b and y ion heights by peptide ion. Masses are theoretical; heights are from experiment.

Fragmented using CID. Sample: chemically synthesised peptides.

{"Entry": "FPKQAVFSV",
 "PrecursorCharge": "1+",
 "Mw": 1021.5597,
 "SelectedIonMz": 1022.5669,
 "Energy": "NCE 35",
 "ms2": [[373.223, 60, "b3"], [501.282, 110, "b4"], [572.319, 140, "b5"], [650.351, 70, "y6"], [671.388, 889, "b6"], [778.446, 729, "y7"], [818.456, 999, "b7"], [875.499, 60, "y8"], [905.488, 629, "b8"]]}

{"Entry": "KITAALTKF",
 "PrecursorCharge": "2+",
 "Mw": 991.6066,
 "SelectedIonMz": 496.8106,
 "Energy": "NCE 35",
 "ms2": [[166.086, 80, "y1"], [242.186, 90, "b2"], [243.158, 30, "b5++"], [294.181, 130, "y2"], [325.697, 30, "y6++"], [343.234, 90, "b3"], [395.229, 110, "y3"], [414.271, 200, "b4"], [485.308, 100, "b5"], [508.313, 80, "y4"], [579.350, 120, "y5"], [598.392, 300, "b6"], [650.387, 150, "y6"], [699.440, 679, "b7"], [751.435, 999, "y7"], [827.535, 270, "b8"], [864.519, 599, "y8"]]}

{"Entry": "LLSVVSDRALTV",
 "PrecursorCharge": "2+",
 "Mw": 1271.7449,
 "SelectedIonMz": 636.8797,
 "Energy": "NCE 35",
 "ms2": [[219.134, 210, "y2"], [227.175, 60, "b2"], [314.207, 40, "b3"], [332.218, 30, "y3"], [381.211, 70, "y7++"], [403.255, 10, "y4"], [413.276, 50, "b4"], [430.745, 20, "y8++"], [435.756, 20, "b8++"], [471.274, 60, "b9++"], [512.344, 180, "b5"], [523.796, 70, "y10++"], [527.816, 180, "b10++"], [559.356, 60, "y5"], [578.340, 999, "b11++"], [580.338, 20, "y11++"], [599.376, 70, "b6"], [674.383, 190, "y6"], [714.403, 30, "b7"], [761.415, 450, "y7"], [860.484, 370, "y8"], [870.504, 100, "b8"], [941.541, 180, "b9"], [959.552, 60, "y9"], [1046.584, 260, "y10"], [1054.625, 869, "b10"], [1155.673, 40, "b11"]]}

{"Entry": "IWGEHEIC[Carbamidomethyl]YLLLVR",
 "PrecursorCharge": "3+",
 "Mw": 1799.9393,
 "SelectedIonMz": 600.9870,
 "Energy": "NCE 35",
 "ms2": [[175.119, 20, "y1"], [250.681, 20, "y4++"], [274.187, 140, "y2"], [300.171, 70, "b2"], [307.223, 20, "y5++"], [357.192, 10, "b3"], [376.672, 20, "b6++"], [387.271, 240, "y3"], [388.755, 60, "y6++"], [433.214, 30, "b7++"], [468.770, 50, "y7++"], [486.235, 30, "b4"], [500.355, 450, "y4"], [513.229, 110, "b8++"], [525.312, 40, "y8++"], [589.834, 130, "y9++"], [594.761, 40, "b9++"], [613.440, 160, "y5"], [623.294, 30, "b5"], [651.303, 320, "b10++"], [658.363, 30, "y10++"], [707.845, 230, "b11++"], [722.884, 30, "y11++"], [751.395, 999, "y12++"], [752.336, 240, "b6"], [764.387, 120, "b12++"], [776.503, 150, "y6"], [813.921, 30, "b13++"], [844.435, 320, "y13++"], [865.420, 40, "b7"], [936.534, 50, "y7"], [1025.451, 30, "b8"], [1188.514, 40, "b9"], [1301.598, 20, "b10"]]}

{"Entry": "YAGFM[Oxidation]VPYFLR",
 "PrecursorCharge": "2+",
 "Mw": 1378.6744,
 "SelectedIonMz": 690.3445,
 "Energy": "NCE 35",
 "ms2": [[235.108, 60, "b2"], [288.203, 60, "y2"], [292.129, 70, "b3"], [435.271, 70, "y3"], [439.198, 70, "b4"], [471.249, 80, "y7++"], [544.784, 90, "y8++"], [573.294, 200, "y9++"], [586.233, 180, "b5"], [598.335, 60, "y4"], [608.813, 100, "y10++"], [695.388, 999, "y5"], [782.354, 30, "b7"], [794.456, 569, "y6"], [941.491, 519, "y7"], [945.417, 40, "b8"], [1088.560, 70, "y8"], [1092.486, 60, "b9"], [1145.581, 300, "y9"], [1205.570, 70, "b10"], [1216.618, 10, "y10"]]}

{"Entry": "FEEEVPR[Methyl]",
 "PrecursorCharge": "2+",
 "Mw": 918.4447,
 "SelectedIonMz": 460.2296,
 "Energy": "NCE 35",
 "ms2": [[189.135, 20, "y1"], [277.118, 490, "b2"], [286.187, 240, "y2"], [322.174, 30, "y5++"], [385.256, 120, "y3"], [386.695, 30, "y6++"], [406.161, 100, "b3"], [514.298, 210, "y4"], [535.203, 70, "b4"], [634.272, 70, "b5"], [643.341, 999, "y5"], [772.384, 40, "y6"]]}

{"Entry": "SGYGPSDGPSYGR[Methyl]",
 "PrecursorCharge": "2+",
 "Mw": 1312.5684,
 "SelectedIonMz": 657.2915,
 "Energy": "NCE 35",
 "ms2": [[246.156, 100, "y2"], [308.124, 70, "b3"], [365.146, 140, "b4"], [409.219, 80, "y3"], [426.696, 10, "y8++"], [462.198, 20, "b5"], [475.222, 579, "y9++"], [496.251, 40, "y4"], [503.733, 999, "y10++"], [549.230, 70, "b6"], [585.265, 779, "y11++"], [593.304, 290, "y5"], [613.775, 80, "y12++"], [650.326, 729, "y6"], [664.257, 40, "b7"], [721.279, 60, "b8"], [765.353, 280, "y7"], [852.385, 110, "y8"], [905.364, 30, "b10"], [949.437, 669, "y9"], [1006.459, 400, "y10"], [1068.427, 80, "b11"], [1125.448, 20, "b12"]]}

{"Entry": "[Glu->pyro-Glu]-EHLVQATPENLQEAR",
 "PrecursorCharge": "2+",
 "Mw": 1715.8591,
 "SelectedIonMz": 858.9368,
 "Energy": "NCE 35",
 "ms2": [[246.156, 10, "y2"], [249.098, 70, "b2"], [362.182, 260, "b3"], [375.199, 30, "y3"], [461.251, 240, "b4"], [478.743, 30, "y8++"], [503.257, 50, "y4"], [589.309, 350, "b5"], [616.341, 40, "y5"], [660.346, 290, "b6"], [730.384, 60, "y6"], [734.891, 20, "y13++"], [761.394, 160, "b7"], [956.480, 999, "y8"], [987.489, 20, "b9"], [1057.527, 410, "y9"], [1101.532, 20, "b10"], [1128.564, 360, "y10"], [1214.616, 40, "b11"], [1256.623, 300, "y11"], [1342.675, 30, "b12"], [1355.691, 80, "y12"], [1468.775, 10, "y13"], [1471.718, 30, "b13"], [1542.755, 20, "b14"]]}

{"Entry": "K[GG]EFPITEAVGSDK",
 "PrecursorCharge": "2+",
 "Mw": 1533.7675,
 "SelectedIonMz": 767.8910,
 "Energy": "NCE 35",
 "ms2": [[262.140, 10, "y2"], [349.172, 20, "y3"], [372.188, 160, "b2"], [406.193, 130, "y4"], [505.262, 70, "y5"], [508.767, 10, "y10++"], [519.256, 500, "b3"], [576.299, 100, "y6"], [582.301, 30, "y11++"], [616.309, 10, "b4"], [637.325, 20, "b11++"], [705.341, 50, "y7"], [729.393, 110, "b5"], [806.389, 160, "y8"], [830.441, 40, "b6"], [919.473, 30, "y9"], [959.483, 50, "b7"], [1016.526, 999, "y10"], [1030.520, 50, "b8"], [1129.589, 130, "b9"], [1163.594, 649, "y11"], [1186.610, 20, "b10"], [1273.642, 20, "b11"], [1292.637, 40, "y12"], [1388.669, 20, "b12"]]}

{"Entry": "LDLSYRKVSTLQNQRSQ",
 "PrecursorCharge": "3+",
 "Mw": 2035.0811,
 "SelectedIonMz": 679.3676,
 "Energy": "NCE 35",
 "ms2": [[229.118, 129, "b2"], [374.703, 97, "b6++"], [390.210, 129, "y3"], [437.230, 64, "y7++"], [488.285, 290, "b8++"], [518.268, 258, "y4"], [531.801, 97, "b9++"], [582.325, 97, "b10++"], [592.298, 97, "b5"], [632.311, 805, "y5"], [638.867, 129, "b11++"], [644.852, 97, "y11++"], [702.896, 161, "b12++"], [722.903, 64, "y12++"], [748.399, 97, "b6"], [760.370, 999, "y6"], [804.434, 258, "y13++"], [823.947, 64, "b14++"], [847.950, 870, "y14++"], [873.454, 290, "y7"], [876.494, 97, "b7"], [901.997, 129, "b15++"], [904.492, 709, "y15++"], [945.513, 129, "b16++"], [962.006, 193, "y16++"], [974.501, 129, "y8"], [975.562, 129, "b8"], [1061.533, 290, "y9"], [1062.594, 161, "b9"], [1276.726, 32, "b11"]]}

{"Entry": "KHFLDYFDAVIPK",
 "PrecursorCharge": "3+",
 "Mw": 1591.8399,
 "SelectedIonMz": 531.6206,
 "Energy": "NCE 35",
 "ms2": [[244.166, 410, "y2"], [263.660, 30, "b4++"], [266.161, 50, "b2"], [321.174, 170, "b5++"], [357.250, 200, "y3"], [395.229, 220, "y7++"], [402.706, 290, "b6++"], [413.230, 60, "b3"], [456.318, 240, "y4"], [476.240, 430, "b7++"], [476.761, 410, "y8++"], [526.314, 70, "b4"], [527.355, 50, "y5"], [569.272, 310, "b9++"], [590.816, 40, "y10++"], [618.806, 240, "b10++"], [641.341, 190, "b5"], [642.382, 999, "y6"], [664.350, 140, "y11++"], [675.348, 410, "b11++"], [723.874, 20, "b12++"], [732.880, 50, "y12++"], [789.451, 320, "y7"], [804.404, 200, "b6"], [951.472, 70, "b7"], [952.514, 120, "y8"], [1066.499, 20, "b8"], [1067.541, 30, "y9"], [1137.536, 30, "b9"], [1236.605, 30, "b10"]]}

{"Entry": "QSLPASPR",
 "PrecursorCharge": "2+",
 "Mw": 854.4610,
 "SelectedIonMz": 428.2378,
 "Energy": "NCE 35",
 "ms2": [[175.119, 10, "y1"], [216.098, 90, "b2"], [264.150, 999, "y5++"], [272.172, 210, "y2"], [320.692, 60, "y6++"], [329.182, 230, "b3"], [359.204, 210, "y3"], [527.294, 539, "y5"], [640.378, 70, "y6"]]}